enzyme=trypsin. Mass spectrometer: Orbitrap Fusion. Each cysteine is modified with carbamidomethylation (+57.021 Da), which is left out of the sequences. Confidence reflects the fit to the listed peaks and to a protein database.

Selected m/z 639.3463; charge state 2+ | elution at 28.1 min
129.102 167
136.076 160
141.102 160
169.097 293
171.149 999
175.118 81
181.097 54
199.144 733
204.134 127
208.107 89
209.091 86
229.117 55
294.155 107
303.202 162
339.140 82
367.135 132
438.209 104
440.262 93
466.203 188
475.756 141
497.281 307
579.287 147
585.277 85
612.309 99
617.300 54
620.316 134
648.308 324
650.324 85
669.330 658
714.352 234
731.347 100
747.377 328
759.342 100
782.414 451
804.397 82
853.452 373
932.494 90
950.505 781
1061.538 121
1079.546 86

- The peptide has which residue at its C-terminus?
  K = lysine.

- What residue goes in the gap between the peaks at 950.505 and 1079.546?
  They sit 129.041 apart, and that matches glutamate (E) (residue mass 129.043).

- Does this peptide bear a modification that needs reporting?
  Yes. What should be reported: deamidation on N8.

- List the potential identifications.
  VVEPALGN(+0.98)GHVGK
ID confidence: 99%

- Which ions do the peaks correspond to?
  204.134 -> y2 +GK | 303.202 -> y3 +V | 440.262 -> y4 +H | 497.281 -> y5 +G | 612.309 -> y6 +N(+0.98) | 669.330 -> y7 +G | 782.414 -> y8 +L | 853.452 -> y9 +A | 950.505 -> y10 +P | 475.756 -> y10 2+ | 1079.546 -> y11 +E | 199.144 -> b2 +VV | 129.102 -> y1-H2O | 1061.538 -> y11-H2O | 171.149 -> a2 | 141.102 -> int PA-CO | 169.097 -> int PA | 229.117 -> int VE | 294.155 -> int GHV | 367.135 -> int GN(+0.98)GH

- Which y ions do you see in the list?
  y2, y3, y4, y5, y6, y7, y8, y9, y10 and y11.